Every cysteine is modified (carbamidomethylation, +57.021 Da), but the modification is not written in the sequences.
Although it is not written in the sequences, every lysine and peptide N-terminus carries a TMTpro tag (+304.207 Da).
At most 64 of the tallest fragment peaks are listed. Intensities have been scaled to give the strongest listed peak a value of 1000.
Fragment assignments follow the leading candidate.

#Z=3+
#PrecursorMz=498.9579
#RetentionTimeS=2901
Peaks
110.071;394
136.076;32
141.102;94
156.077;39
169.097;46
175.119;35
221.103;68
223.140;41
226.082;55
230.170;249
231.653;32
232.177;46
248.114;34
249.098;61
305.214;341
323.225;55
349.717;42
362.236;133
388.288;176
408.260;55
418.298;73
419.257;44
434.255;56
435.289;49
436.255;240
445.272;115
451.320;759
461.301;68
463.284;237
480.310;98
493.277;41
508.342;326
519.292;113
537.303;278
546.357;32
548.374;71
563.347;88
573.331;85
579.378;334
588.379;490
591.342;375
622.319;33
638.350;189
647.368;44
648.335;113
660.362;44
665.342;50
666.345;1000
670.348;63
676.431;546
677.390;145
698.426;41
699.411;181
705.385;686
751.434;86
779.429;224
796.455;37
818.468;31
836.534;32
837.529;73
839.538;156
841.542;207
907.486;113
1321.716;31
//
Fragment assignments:
451.320: y1
588.379: y2
436.255: b1
537.303: b2
666.345: b3
779.429: b4
907.486: b5
698.426: y3-18
699.411: y3-17
519.292: b2-18
648.335: b3-18
408.260: a1
638.350: a3
751.434: a4
493.277: parent-17^3
110.071: Imm-H
305.214: cleaved tag
Leading candidate: MTEIQHK (prob. 99%)
Modified residues: only the fixed ones
Formula: C53[13C]14H113N13[15N]4O18S
From protein: ATP-dependent RNA helicase DDX18 (Ddx18, Q8K363)
Residues: 192-198
Protein's organism: Mus musculus
Order not fixed by the main ion series: none

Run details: Taxon: Mus musculus. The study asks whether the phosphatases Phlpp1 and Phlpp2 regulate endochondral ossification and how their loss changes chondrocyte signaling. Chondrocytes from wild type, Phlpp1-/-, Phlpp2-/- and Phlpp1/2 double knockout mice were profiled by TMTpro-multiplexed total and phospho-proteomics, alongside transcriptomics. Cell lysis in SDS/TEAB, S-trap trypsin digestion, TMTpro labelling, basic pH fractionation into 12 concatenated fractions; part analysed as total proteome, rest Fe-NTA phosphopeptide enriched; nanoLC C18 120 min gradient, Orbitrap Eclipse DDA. Recorded for this sample: material: chondrocytes; extract: total protein (unenriched); fraction: 07. Protein cleavage by trypsin.